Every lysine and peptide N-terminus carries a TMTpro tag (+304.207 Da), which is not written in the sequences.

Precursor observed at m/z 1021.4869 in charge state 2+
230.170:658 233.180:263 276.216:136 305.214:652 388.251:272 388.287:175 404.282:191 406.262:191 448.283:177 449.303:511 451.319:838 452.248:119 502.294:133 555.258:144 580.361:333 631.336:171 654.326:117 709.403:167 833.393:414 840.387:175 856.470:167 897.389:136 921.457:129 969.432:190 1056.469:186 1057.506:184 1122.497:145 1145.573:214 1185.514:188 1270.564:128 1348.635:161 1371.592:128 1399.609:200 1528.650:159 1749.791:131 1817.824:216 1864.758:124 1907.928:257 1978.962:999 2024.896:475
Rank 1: M[Oxidation]NESDAW[Dioxidation]FEEK
Certainty: 0.90
Lower-ranked matches: none
Mass error: -0.2 ppm | Explained intensity: 35% | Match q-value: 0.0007 | Source protein: Sorting nexin-2 (Snx2, Q9CWK8) | Protein positions: 299-309 | Taxon: Mus musculus
Explained peaks:
305.214  intact tag
451.319  y1
452.248  b1
502.294  b2-CH4SO
580.361  y2
631.336  b3-CH4SO
709.403  y3
833.393  b5-CH4SO
856.470  y4
897.389  b5
1057.506  y5-NH3
1122.497  b7-CH4SO
1145.573  y6

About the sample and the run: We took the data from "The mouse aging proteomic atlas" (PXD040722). The sample was obtained from Mus musculus. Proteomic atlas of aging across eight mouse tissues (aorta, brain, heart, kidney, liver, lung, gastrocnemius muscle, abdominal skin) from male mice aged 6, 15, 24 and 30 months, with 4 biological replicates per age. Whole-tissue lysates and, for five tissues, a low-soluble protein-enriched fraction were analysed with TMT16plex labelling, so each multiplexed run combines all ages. Sample details: strain: C57BL/6J; genotype: wild type; mixed in run: ages 6, 15, 24 and 30 months. Digested with trypsin. Data acquired on Orbitrap Fusion Lumos.